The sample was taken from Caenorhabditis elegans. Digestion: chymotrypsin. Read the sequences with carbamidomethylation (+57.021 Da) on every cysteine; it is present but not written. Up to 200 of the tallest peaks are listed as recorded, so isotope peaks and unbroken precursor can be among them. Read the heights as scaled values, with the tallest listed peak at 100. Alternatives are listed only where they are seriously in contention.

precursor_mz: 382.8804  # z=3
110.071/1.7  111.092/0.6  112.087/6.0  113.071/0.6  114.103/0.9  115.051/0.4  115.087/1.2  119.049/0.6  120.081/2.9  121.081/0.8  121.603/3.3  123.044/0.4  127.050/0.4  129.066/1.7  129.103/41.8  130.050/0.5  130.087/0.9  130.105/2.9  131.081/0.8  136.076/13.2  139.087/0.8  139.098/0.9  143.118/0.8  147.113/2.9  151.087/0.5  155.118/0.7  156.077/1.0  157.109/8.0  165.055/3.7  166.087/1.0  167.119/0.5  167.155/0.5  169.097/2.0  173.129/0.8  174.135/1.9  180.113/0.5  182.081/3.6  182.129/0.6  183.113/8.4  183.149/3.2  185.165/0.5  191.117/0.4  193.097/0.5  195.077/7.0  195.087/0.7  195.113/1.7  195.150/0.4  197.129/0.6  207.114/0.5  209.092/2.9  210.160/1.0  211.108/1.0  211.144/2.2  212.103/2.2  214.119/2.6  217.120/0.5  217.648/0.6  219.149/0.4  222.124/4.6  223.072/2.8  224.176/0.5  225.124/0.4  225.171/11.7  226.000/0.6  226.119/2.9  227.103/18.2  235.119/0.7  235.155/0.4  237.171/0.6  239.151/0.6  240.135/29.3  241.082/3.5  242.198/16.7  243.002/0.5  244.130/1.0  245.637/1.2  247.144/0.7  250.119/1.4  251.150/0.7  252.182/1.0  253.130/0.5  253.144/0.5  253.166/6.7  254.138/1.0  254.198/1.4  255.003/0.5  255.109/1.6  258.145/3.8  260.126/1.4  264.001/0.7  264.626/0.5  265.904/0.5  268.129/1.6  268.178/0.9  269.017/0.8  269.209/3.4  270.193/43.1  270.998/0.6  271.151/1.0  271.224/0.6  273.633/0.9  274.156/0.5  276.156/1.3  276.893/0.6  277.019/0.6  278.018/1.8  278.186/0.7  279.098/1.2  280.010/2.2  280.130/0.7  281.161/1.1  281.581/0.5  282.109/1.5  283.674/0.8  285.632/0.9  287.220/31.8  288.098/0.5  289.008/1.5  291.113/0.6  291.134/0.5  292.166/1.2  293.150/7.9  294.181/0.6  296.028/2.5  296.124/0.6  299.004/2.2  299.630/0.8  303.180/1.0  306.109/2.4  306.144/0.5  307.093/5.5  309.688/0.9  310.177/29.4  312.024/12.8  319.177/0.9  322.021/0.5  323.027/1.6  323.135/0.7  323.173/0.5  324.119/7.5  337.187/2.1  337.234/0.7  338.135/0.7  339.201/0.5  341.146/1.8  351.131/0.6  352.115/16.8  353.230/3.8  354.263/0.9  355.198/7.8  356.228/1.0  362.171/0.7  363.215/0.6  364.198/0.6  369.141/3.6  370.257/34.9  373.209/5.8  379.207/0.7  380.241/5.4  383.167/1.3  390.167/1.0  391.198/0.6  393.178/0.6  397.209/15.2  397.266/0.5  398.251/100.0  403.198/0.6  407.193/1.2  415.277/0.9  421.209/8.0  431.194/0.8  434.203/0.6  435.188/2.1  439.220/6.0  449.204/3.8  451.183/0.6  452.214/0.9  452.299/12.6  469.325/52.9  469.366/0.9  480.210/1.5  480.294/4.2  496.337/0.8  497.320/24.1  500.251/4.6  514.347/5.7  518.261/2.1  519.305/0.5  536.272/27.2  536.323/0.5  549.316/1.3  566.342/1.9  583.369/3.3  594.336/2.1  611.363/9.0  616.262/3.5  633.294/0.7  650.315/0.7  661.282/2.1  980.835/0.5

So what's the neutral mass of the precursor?
Multiplying (m/z − 1.00728) by 3 gives a neutral mass of 1145.619 Da.

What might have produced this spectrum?
RIQVNPEKY (99%)

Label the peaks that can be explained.
112.087: immonium R-NH3; 136.076: immonium Y; 182.081: y1; 191.117: b3-NH3^2; 209.092: int. PE-H2O; 211.108: y3-H2O^2; 212.103: int. NP; 214.119: int. VN; 227.103: int. PE; 240.135: int. EK-H2O; 242.198: a2; 252.182: b2-H2O; 253.166: b2-NH3; 258.145: int. EK; 260.126: y4-NH3^2; 270.193: b2; 292.166: y2-H2O; 293.150: y2-NH3; 310.177: y2; 323.135: int. NPE-H2O; 337.187: int. PEK-H2O; 341.146: int. NPE; 355.198: int. PEK; 370.257: a3; 380.241: b3-H2O; 398.251: b3; 421.209: y3-H2O; 439.220: y3; 469.325: a4; 480.294: b4-NH3; 497.320: b4; 518.261: y4-H2O; 536.272: y4; 583.369: a5; 594.336: b5-NH3; 611.363: b5; 633.294: y5-NH3; 650.315: y5

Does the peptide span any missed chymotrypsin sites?
There are none.

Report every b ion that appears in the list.
b2, b3, b4 and b5.

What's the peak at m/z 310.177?
Ion: y2. m/z: 310.177. Corresponds to the last 2 residues (KY), charge 1+.

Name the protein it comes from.
Phosphate carrier protein, mitochondrial (F01G4.6, P40614), residues 70 to 78; the same sequence is also encoded elsewhere (other genes: 1).